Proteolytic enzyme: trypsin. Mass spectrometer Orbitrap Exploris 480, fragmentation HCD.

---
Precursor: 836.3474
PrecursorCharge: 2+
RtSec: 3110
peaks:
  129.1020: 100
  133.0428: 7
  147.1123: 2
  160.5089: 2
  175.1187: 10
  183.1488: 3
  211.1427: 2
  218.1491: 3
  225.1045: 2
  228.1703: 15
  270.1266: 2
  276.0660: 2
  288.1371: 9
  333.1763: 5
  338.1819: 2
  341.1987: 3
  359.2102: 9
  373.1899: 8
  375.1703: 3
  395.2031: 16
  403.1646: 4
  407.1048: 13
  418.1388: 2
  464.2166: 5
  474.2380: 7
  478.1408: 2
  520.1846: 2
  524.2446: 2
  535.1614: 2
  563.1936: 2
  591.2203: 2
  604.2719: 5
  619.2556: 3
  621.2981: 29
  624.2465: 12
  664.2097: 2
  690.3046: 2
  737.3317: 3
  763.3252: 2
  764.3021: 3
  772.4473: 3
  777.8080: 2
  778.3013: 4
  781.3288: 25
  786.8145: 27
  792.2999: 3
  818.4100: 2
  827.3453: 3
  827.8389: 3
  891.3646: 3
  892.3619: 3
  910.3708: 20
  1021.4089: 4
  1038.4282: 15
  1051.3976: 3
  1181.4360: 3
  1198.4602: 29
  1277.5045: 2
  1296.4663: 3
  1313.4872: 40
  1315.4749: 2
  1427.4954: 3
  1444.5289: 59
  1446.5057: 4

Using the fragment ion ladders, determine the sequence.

A neutral mass of 1670.680 Da follows from the precursor at m/z 836.3474 with charge 2+.

Series: y; read from: C-terminus; start: water plus a proton (19.018):
y1 175.1187: +156.1009 = R
y2 338.1819: +163.0632 = Y
y3 395.2031: +57.0212 = G
y4 524.2446: +129.0415 = E
y5 621.2981: +97.0535 = P
y6 781.3288: +160.0307 = C(+57.02)
y7 910.3708: +129.0420 = E
y8 1038.4282: +128.0574 = Q
y9 1198.4602: +160.0320 = C(+57.02)
y10 1313.4872: +115.0270 = D
y11 1444.5289: +131.0417 = M
Final y -> MH+: 227.16 = a mass that would fit K + V

The b series goes from the N-terminus, and its starting value is a proton (1.007):
b2 228.1703: +227.1630 = a mass that would fit K + V
b3 359.2102: +131.0399 = M
b4 474.2380: +115.0278 = D
b ion 891.3646: +417.1266 = residues left unassigned
b ion 1051.3976: +160.0330 = C(+57.02)
b ion 1277.5045: +226.1069 = a mass that would fit E + P
Whole peptide (MH+, less water) minus the last b ion: 376.17 = residues left unassigned

Together the steps give [227.1630 Da]MDC(cam)QEC(cam)PEGYR, with each open stretch written as its mass.

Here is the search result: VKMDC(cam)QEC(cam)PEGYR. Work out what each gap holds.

227.1630 Da is VK, whose residues add up to 227.163.
The peptide's calculated mass is 1670.685 Da.

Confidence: 0.99
Peaks accounted for: 1444.53 -> y11, 1313.49 -> y10, 621.30 -> y5, 1198.46 -> y9, 786.81 -> y12++, 781.33 -> y6, 910.37 -> y7, 395.20 -> y3, 228.17 -> b2, 1038.43 -> y8, 407.10 -> int MDC(cam), 175.12 -> y1, 359.21 -> b3, 474.24 -> b4, 133.04 -> imm(C(cam)), 604.27 -> y5-NH3, 1021.41 -> y8-NH3, 778.30 -> y12-NH3++, 375.17 -> int KMD, 827.84 -> p-NH3++, 892.36 -> y7-H2O, 1051.40 -> b8, 1296.47 -> y10-NH3, 1181.44 -> y9-NH3, 1427.50 -> y11-NH3, 341.20 -> b3-H2O, 764.30 -> y6-NH3, 891.36 -> b7, 827.35 -> p-H2O++, 524.24 -> y4, 338.18 -> y2, 591.22 -> y9-NH3++, 535.16 -> int MDC(cam)Q, 777.81 -> y12-H2O++, 211.14 -> b2-NH3, 418.14 -> int C(cam)QE, 276.07 -> int DC(cam), 1277.50 -> b10, 763.33 -> y6-H2O